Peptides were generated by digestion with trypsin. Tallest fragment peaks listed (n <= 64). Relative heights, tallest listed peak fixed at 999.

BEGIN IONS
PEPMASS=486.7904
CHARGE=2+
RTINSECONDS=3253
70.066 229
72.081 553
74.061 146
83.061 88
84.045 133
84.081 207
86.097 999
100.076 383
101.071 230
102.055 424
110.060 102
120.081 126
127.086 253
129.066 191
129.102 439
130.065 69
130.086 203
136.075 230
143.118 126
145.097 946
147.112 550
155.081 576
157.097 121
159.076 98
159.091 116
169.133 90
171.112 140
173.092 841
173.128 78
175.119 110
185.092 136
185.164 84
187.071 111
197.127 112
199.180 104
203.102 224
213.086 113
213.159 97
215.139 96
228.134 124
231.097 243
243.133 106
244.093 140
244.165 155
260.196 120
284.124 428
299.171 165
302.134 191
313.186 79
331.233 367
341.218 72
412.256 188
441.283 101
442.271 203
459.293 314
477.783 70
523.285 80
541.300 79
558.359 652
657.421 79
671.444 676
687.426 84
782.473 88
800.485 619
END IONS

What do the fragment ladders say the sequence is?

The neutral mass of the precursor (m/z 486.7904, 2+) is 971.566 Da.

y ions in order from the C-terminus, measured from water plus a proton (19.018):
y1 147.112: +128.094 = K
y2 260.196: +113.084 = L/I
y3 331.233: +71.037 = A
y4 459.293: +128.060 = Q
y5 558.359: +99.066 = V
y6 671.444: +113.085 = L/I
y7 800.485: +129.041 = E
Remaining mass between the last y ion and MH+: 172.09 = maybe A + T; order not shown

b series | from N-terminus | start H+ (1.007):
b2 173.092: +172.085 = maybe A + T; order not shown
b3 302.134: +129.042 = E

Reading, N- to C-terminus: [gap 172.085]ELVQALK (unresolved stretches are given as masses). Any L could be I.

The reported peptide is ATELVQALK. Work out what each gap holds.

- AT: calculated 172.085, observed 172.085
Its calculated mass is 971.565 Da, and the precursor gives 971.566.

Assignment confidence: secure, 99%
Marked peaks:
mz,ion
72.08,Imm-V
74.06,Imm-T
84.05,Imm-E-H2O
84.08,Imm-K-NH3
86.10,Imm-L/I
101.07,Imm-Q
102.06,Imm-E
129.10,y1-H2O
130.09,y1-NH3
145.10,a2
147.11,y1
155.08,b2-H2O
173.09,b2
185.16,int LV-CO
203.10,int TE-CO
213.09,int TE-H2O
213.16,int LV
215.14,int EL-CO
228.13,int VQ
231.10,int TE
243.13,int EL
260.20,y2
284.12,b3-H2O
299.17,int VQA
302.13,b3
313.19,int QAL
331.23,y3
341.22,int LVQ
412.26,int LVQA
441.28,y4-H2O
459.29,y4
477.78,prec-H2O++
558.36,y5
671.44,y6
782.47,y7-H2O
800.49,y7